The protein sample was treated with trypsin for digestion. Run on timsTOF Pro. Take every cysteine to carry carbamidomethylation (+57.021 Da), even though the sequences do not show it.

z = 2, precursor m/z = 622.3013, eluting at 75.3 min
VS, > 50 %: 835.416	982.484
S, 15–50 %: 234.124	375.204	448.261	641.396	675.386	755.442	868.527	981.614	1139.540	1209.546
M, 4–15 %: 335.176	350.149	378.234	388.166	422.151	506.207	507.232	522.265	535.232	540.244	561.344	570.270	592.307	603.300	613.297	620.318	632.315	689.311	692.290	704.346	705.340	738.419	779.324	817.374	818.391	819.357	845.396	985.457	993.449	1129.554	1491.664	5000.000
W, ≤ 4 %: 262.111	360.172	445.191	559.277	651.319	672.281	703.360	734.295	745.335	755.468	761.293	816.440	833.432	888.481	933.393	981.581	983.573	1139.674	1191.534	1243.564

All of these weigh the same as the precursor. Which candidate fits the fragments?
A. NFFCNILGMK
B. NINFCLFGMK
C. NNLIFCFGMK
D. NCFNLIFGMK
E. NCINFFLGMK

Chosen: A (NFFCNILGMK).

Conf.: very high
Ion assignments: 234.12: a2+, 335.18: y3+, 388.17: internal-CNI, 422.15: internal-FCN, 448.26: y4+, 535.23: internal-FCNI, 561.34: y5+, 613.30: prec-H2O++, 675.39: y6+, 779.32: b6-NH3+, 818.39: y7-NH3+, 835.42: y7+, 982.48: y8+, 1129.55: y9+